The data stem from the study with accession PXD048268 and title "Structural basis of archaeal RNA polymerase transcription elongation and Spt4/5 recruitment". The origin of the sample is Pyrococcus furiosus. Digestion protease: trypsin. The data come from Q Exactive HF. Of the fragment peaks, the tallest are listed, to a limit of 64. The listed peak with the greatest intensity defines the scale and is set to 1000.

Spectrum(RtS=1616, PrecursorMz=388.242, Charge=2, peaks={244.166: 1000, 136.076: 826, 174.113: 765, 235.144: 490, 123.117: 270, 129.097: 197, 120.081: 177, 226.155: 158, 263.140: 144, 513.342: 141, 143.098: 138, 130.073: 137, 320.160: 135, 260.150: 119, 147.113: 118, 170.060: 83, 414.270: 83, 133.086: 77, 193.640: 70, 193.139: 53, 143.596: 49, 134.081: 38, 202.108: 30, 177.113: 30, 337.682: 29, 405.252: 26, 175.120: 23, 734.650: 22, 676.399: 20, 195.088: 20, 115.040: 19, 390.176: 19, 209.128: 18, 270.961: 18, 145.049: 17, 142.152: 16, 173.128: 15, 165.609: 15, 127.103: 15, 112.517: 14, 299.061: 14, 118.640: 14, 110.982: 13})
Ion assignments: 147.11 y1, 244.17 y2, 414.27 y4, 513.34 y5, 676.40 y6, 263.14 b2, 226.16 y2-H2O, 235.14 a2, 320.16 int(YVG), 136.08 imm Y
What it could be: {"VYVGIPK": "99%"}
Mods: none; Explained intensity: 55%; Bond coverage: 5 of 6; From protein: Large ribosomal subunit protein uL13 (rpl13, Q8U0E6); Residues: 99-105; Organism: Pyrococcus furiosus; Measured neutral mass: 774.469 Da; Order taken from the database: G4-I5